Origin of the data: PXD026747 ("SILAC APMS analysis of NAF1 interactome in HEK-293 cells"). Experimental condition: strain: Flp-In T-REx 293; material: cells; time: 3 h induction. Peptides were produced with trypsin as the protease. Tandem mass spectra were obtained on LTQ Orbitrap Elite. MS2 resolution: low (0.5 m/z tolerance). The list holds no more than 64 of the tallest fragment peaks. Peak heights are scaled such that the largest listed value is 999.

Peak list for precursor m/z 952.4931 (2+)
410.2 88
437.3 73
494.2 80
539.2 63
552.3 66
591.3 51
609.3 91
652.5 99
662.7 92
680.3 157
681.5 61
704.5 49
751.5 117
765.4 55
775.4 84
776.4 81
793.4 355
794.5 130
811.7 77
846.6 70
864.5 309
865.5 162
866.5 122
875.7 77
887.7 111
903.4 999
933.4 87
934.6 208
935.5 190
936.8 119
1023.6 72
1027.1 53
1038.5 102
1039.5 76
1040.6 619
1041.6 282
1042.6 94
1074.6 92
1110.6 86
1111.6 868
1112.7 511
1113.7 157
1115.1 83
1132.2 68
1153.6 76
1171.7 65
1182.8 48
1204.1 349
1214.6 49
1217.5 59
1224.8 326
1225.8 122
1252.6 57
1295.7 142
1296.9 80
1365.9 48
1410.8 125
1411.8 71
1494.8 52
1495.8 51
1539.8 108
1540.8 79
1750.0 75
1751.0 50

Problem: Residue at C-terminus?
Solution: Lysine, i.e. K.

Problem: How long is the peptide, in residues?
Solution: Length: 19 residues.

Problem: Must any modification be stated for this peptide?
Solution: Yes, the peptide carries a SILAC label on K19.

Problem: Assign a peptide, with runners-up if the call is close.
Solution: GPPIEDAIASSDVLETASK[Label:2H(4)]
ID confidence: 0.99

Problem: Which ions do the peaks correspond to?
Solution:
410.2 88 y4
437.3 73 unassigned
494.2 80 b5
539.2 63 y5
552.3 66 unassigned
591.3 51 b6-H2O
609.3 91 b6
652.5 99 y6
662.7 92 unassigned
680.3 157 b7
681.5 61 b7 iso1
704.5 49 unassigned
751.5 117 y7
765.4 55 a8
775.4 84 b8-H2O
776.4 81 unassigned
793.4 355 b8
794.5 130 b8 iso1
811.7 77 unassigned
846.6 70 b9-H2O
864.5 309 b9
865.5 162 b9 iso1
866.5 122 y8
875.7 77 y17²⁺
887.7 111 unassigned
903.4 999 unassigned
933.4 87 unassigned
934.6 208 unassigned
935.5 190 unassigned
936.8 119 unassigned
1023.6 72 y10-NH3
1027.1 53 unassigned
1038.5 102 b11
1039.5 76 b11 iso1
1040.6 619 y10
1041.6 282 y10 iso1
1042.6 94 unassigned
1074.6 92 unassigned
1110.6 86 unassigned
1111.6 868 y11
1112.7 511 y11 iso1
1113.7 157 unassigned
1115.1 83 unassigned
1132.2 68 unassigned
1153.6 76 b12
1171.7 65 unassigned
1182.8 48 unassigned
1204.1 349 unassigned
1214.6 49 unassigned
1217.5 59 unassigned
1224.8 326 y12
1225.8 122 y12 iso1
1252.6 57 b13
1295.7 142 y13
1296.9 80 unassigned
1365.9 48 unassigned
1410.8 125 y14
1411.8 71 y14 iso1
1494.8 52 b15
1495.8 51 b15 iso1
1539.8 108 y15
1540.8 79 y15 iso1
1750.0 75 y17
1751.0 50 y17 iso1

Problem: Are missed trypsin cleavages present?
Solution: None.

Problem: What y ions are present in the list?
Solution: y4, y5, y6, y7, y8, y10, y11, y12, y13, y14, y15 and y17.

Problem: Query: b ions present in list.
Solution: b5, b6, b7, b8, b9, b11, b12, b13 and b15.